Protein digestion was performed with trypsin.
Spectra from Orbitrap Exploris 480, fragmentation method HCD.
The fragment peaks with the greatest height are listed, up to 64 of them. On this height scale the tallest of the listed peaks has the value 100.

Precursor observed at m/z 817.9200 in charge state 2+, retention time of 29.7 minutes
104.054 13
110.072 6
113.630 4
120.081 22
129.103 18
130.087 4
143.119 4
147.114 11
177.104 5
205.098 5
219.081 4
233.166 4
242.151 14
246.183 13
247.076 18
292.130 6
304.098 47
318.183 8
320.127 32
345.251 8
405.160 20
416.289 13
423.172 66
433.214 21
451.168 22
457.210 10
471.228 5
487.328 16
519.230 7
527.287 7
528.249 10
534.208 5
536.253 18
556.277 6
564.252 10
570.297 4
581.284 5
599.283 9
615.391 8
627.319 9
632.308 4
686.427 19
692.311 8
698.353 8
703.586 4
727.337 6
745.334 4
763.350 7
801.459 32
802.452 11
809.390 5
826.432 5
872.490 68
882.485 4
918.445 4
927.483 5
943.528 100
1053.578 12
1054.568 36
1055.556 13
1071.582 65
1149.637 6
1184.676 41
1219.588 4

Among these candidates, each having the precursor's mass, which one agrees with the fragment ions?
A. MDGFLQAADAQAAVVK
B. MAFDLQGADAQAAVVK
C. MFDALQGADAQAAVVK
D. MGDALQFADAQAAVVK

The answer is MDGFLQAADAQAAVVK, option A. Number of matched b and y ions: 18 for A, 10 for B, 10 for C and 11 for D.

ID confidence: very high
Assigned peaks: 104.054: immonium M; 120.081: immonium F; 129.103: y1-H2O; 130.087: y1-NH3; 147.114: y1; 177.104: GF-CO internal; 205.098: GF internal; 219.081: a2; 242.151: LQ internal; 246.183: y2; 247.076: b2; 304.098: b3; 318.183: GFL internal; 320.127: DGF internal; 345.251: y3; 416.289: y4; 423.172: a4; 433.214: DGFL internal; 451.168: b4; 487.328: y5; 527.287: y11-H2O 2+; 536.253: a5; 564.252: b5; 615.391: y6; 686.427: y7; 692.311: b6; 745.334: b7-H2O; 763.350: b7; 801.459: y8; 872.490: y9; 943.528: y10; 1053.578: y11-H2O; 1054.568: y11-NH3; 1071.582: y11; 1184.676: y12